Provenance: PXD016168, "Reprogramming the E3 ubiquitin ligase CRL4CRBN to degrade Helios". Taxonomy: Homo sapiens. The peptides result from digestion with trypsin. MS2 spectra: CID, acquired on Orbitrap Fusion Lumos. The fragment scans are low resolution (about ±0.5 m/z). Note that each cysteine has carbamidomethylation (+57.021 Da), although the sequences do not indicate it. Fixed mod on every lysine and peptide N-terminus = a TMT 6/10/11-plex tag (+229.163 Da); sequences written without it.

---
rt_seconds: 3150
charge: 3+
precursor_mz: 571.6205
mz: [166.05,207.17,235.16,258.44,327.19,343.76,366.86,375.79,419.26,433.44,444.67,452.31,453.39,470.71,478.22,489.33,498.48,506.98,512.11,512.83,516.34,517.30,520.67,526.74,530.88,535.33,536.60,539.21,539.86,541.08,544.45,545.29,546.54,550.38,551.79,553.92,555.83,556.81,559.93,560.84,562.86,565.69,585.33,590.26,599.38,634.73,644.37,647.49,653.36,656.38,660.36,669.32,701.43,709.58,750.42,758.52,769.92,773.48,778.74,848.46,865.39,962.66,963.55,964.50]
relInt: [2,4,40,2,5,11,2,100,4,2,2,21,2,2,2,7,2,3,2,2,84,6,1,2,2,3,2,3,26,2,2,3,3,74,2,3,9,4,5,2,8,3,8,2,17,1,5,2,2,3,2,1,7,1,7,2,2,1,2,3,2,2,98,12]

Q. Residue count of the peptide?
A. Number of residues: 13.

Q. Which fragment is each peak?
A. 419.26 -> y3, 516.34 -> y4, 653.36 -> y5, 327.19 -> y5++, 750.42 -> y6, 375.79 -> y6++, 506.98 -> y8++, 535.33 -> y9++, 545.29 -> b3, 644.37 -> b4, 701.43 -> b5, 848.46 -> b6, 963.55 -> b7, 530.88 -> b8++, 599.38 -> b9++, 964.50 -> b7 iso1

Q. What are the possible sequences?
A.
* SPMVGFDPHPPM[Oxidation]R [0.99]

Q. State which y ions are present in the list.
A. y3, y4, y5, y6, y8 and y9.

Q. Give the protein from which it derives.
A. Isoform 3 of Transducin-like enhancer protein 3 (TLE3, Q04726-3), residues 410 to 422 (not unique: other genes encoding it, 1).

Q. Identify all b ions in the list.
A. b3, b4, b5, b6, b7, b8 and b9.